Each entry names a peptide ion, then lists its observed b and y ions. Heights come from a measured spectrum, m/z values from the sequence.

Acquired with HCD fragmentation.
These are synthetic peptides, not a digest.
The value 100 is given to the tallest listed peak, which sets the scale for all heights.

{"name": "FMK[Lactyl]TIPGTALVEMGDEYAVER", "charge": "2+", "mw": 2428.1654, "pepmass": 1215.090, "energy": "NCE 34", "peak_mz": [175.119, 474.267, 479.232, 580.280, 637.330, 766.373, 938.421, 1069.462, 1198.505, 1297.573, 1410.657, 1481.694, 1639.763, 1736.816], "abundance": [35, 6, 24, 13, 15, 33, 13, 14, 14, 17, 15, 10, 12, 100], "label": ["y1", "y4", "b3", "b4", "y5", "y6", "y8", "y9", "y10", "y11", "y12", "y13", "y15", "y16"]}

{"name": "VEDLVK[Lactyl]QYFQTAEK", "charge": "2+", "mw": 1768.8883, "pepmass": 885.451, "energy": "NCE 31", "peak_mz": [147.113, 229.118, 276.155, 344.145, 347.193, 448.240, 457.229, 524.271, 556.298, 576.299, 607.806, 657.340, 713.882, 723.367, 756.414, 771.396, 812.399, 886.430, 1014.489, 1047.536, 1214.605, 1313.674, 1423.710, 1426.758, 1541.785, 1623.790], "abundance": [14, 53, 11, 100, 19, 32, 46, 1, 18, 17, 4, 11, 1, 30, 4, 1, 2, 61, 47, 4, 68, 21, 1, 4, 7, 1], "label": ["y1", "b2", "y2", "b3", "y3", "y4", "b4", "b8++", "b5", "y5", "y9++", "y10++", "y11++", "y6", "b6", "y12++", "b13++", "y7", "y8", "b8", "y9", "y10", "b11", "y11", "y12", "b13"]}

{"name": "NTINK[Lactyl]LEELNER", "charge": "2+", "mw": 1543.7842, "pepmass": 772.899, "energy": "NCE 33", "peak_mz": [175.119, 216.098, 304.162, 329.182, 418.204, 443.225, 531.289, 643.341, 660.331, 756.425, 789.374, 902.458, 1102.574, 1216.617, 1329.701], "abundance": [23, 34, 4, 11, 13, 6, 19, 7, 28, 16, 69, 70, 36, 100, 26], "label": ["y1", "b2", "y2", "b3", "y3", "b4", "y4", "b5", "y5", "b6", "y6", "y7", "y8", "y9", "y10"]}

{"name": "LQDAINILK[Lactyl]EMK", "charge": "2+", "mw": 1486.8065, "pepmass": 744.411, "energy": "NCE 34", "peak_mz": [147.113, 242.150, 278.153, 357.177, 407.196, 428.214, 541.298, 607.312, 720.396, 833.480, 947.523, 1060.607, 1131.644, 1246.671], "abundance": [18, 47, 17, 45, 16, 23, 3, 51, 47, 21, 81, 32, 26, 100], "label": ["y1", "b2", "y2", "b3", "y3", "b4", "b5", "y4", "y5", "y6", "y7", "y8", "y9", "y10"]}

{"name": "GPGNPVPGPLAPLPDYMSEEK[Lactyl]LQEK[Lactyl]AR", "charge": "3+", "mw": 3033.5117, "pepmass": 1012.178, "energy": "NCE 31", "peak_mz": [175.119, 212.103, 246.156, 326.146, 446.272, 508.790, 522.267, 573.312, 575.315, 619.320, 676.341, 681.349, 703.373, 816.457, 886.478, 934.441, 957.515, 1016.573, 1039.509, 1054.568, 1075.028, 1110.038, 1131.570, 1145.616, 1167.652, 1208.607, 1257.133, 1274.659, 1295.131, 1355.194, 1361.691, 1379.732, 1492.731, 1542.795, 1673.836, 1760.868, 1770.821, 1867.874], "abundance": [49, 2, 53, 20, 56, 6, 66, 1, 60, 2, 14, 1, 100, 79, 7, 23, 52, 45, 13, 3, 4, 2, 2, 56, 74, 4, 16, 10, 2, 4, 51, 29, 17, 19, 8, 2, 3, 4], "label": ["y1", "b3", "y2", "b4", "y3", "y7++", "b6", "y8++", "y4", "b7", "b8", "y10++", "y5", "y6", "b10", "y14++", "b11", "y7", "y16++", "b12", "y17++", "b21++", "y18++", "y8", "b13", "y20++", "y21++", "y9", "b24++", "y23++", "y10", "b15", "y11", "b16", "b17", "b18", "y13", "y14"]}

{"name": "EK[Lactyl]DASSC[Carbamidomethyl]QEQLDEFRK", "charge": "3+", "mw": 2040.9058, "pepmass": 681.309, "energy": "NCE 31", "peak_mz": [147.113, 152.111, 290.166, 302.135, 330.166, 347.680, 445.193, 450.282, 468.251, 516.230, 579.325, 596.801, 603.262, 618.246, 676.817, 694.352, 763.849, 807.436, 850.325, 935.495, 1064.537, 1192.596], "abundance": [100, 1, 12, 18, 39, 11, 11, 18, 11, 4, 28, 20, 22, 9, 13, 59, 8, 21, 4, 26, 35, 20], "label": ["y1", "y2++", "y4++", "b5++", "b2", "y5++", "b3", "y3", "y7++", "b4", "y4", "y9++", "b5", "b10++", "y10++", "y5", "y12++", "y6", "b7", "y7", "y8", "y9"]}

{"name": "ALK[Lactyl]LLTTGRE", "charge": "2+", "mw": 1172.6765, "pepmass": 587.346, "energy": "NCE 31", "peak_mz": [148.060, 185.128, 304.162, 338.685, 361.183, 385.245, 462.231, 495.285, 498.329, 513.819, 551.827, 563.278, 611.413, 676.362, 712.460, 789.446, 989.563, 1026.631], "abundance": [2, 19, 3, 1, 16, 88, 21, 12, 16, 1, 1, 69, 3, 95, 1, 100, 36, 2], "label": ["y1", "b2", "y2", "y6++", "y3", "b3", "y4", "y8++", "b4", "b9++", "y9++", "y5", "b5", "y6", "b6", "y7", "y8", "b9"]}

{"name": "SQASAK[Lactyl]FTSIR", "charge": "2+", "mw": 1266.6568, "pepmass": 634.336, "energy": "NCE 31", "peak_mz": [175.119, 216.098, 287.135, 288.203, 375.235, 412.237, 445.204, 476.283, 623.351, 645.320, 823.467, 894.504, 981.536, 1052.573], "abundance": [44, 100, 30, 2, 1, 8, 5, 21, 26, 8, 25, 17, 53, 85], "label": ["y1", "b2", "b3", "y2", "y3", "y6++", "b5", "y4", "y5", "b6", "y6", "y7", "y8", "y9"]}

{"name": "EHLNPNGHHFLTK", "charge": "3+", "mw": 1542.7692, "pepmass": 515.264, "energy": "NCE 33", "peak_mz": [147.113, 248.160, 267.109, 525.778, 582.799, 639.341, 645.372, 953.495], "abundance": [97, 61, 100, 99, 23, 27, 34, 18], "label": ["y1", "y2", "b2", "y9++", "y10++", "y11++", "y5", "y8"]}